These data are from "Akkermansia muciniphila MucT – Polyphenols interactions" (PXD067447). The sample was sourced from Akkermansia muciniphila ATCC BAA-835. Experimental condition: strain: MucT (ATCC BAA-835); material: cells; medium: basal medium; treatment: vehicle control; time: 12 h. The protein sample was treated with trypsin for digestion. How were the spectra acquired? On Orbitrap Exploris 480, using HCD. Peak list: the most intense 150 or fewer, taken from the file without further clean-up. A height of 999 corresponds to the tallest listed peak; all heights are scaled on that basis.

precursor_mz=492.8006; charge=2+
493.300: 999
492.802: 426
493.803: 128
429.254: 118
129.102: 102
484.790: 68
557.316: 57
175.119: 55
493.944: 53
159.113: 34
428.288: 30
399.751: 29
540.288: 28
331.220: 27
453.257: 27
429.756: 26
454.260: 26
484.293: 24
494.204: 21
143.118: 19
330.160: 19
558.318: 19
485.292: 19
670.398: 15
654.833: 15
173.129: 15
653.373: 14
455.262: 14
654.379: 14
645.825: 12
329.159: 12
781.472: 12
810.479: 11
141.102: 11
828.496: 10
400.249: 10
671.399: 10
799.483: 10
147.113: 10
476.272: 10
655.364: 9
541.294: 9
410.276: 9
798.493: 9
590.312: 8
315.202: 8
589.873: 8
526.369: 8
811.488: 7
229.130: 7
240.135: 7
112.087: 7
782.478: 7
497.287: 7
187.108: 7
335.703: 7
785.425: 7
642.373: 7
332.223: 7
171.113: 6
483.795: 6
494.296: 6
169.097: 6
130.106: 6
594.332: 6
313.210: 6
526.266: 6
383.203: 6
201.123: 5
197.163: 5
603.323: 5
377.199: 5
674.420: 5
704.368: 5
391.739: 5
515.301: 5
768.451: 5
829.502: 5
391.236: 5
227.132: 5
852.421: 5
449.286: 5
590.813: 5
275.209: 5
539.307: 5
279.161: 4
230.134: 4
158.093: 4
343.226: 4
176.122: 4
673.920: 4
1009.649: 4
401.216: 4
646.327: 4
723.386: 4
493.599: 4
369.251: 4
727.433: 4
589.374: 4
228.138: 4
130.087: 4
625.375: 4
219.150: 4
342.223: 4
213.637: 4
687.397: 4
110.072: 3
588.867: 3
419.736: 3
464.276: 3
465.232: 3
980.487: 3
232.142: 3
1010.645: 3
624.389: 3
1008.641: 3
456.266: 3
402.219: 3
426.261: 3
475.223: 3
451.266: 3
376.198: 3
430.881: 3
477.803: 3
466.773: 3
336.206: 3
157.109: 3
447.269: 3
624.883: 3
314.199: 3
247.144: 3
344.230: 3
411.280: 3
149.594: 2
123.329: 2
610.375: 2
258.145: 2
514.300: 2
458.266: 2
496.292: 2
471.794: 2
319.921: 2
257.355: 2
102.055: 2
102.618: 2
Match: SVKLPERR - secure, 99%
Modifications: none; Calculated monoisotopic mass: 983.5876 Da; Precursor mass error: -1.0 ppm; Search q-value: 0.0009; Source protein: Beta-galactosidase (Amuc_0771, B2UQ71); Neutral mass: 983.587 Da
Assignments: 102.055: imm(E); 112.087: imm(R-NH3); 157.109: y1-H2O; 158.093: y1-NH3; 159.113: a2; 169.097: b2-H2O; 175.119: y1; 176.122: y1 iso1; 187.108: b2; 279.161: y4^2+; 313.210: y2-H2O; 315.202: b3; 331.220: y2; 332.223: y2 iso1; 335.703: y5^2+; 336.206: y5^2+ iso1; 383.203: internal-PER; 391.236: y6-NH3^2+; 399.751: y6^2+; 400.249: y6^2+ iso1; 410.276: b4-H2O; 411.280: b4-H2O iso1; 428.288: b4; 449.286: y7^2+; 483.795: parent-H2O^2+; 484.293: parent-NH3^2+; 492.802: parent^2+; 539.307: y4-H2O; 540.288: y4-NH3; 541.294: y4-NH3 iso1; 557.316: y4; 558.318: y4 iso1; 653.373: y5-NH3; 670.398: y5; 671.399: y5 iso1; 781.472: y6-NH3; 782.478: y6-NH3 iso1; 798.493: y6; 810.479: b7; 811.488: b7 iso1